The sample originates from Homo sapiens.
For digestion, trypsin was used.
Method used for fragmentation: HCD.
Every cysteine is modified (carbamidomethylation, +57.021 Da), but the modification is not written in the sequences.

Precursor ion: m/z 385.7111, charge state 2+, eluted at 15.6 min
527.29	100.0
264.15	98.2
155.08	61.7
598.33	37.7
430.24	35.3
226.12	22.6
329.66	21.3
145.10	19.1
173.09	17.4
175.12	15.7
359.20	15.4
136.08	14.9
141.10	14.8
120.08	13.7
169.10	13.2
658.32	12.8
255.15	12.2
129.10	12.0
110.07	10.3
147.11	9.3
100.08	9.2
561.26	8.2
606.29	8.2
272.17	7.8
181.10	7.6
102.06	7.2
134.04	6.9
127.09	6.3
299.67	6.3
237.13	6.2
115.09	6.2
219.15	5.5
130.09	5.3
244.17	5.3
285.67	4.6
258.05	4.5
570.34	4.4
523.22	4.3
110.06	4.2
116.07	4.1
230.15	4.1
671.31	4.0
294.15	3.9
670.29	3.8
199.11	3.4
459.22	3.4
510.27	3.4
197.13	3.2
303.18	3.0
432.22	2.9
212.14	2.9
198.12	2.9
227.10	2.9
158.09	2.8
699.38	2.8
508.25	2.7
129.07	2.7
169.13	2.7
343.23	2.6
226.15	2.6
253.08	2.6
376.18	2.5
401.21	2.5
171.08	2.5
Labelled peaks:
141.10 int AP-CO
145.10 a2
155.08 b2-H2O
158.09 y1-NH3
169.10 int AP
173.09 b2
175.12 y1
226.12 b3-H2O
255.15 y2-NH3
264.15 y5^2+
272.17 y2
299.67 y6^2+
359.20 y3
430.24 y4
510.27 y5-NH3
527.29 y5
598.33 y6
699.38 y7
Putative peptide: ATAPASPR
Match confidence: 0.99
Could also be: n/a
Theoretical neutral mass: 769.4083 Da
Mass error: -0.8 ppm
Measured neutral mass: 769.408 Da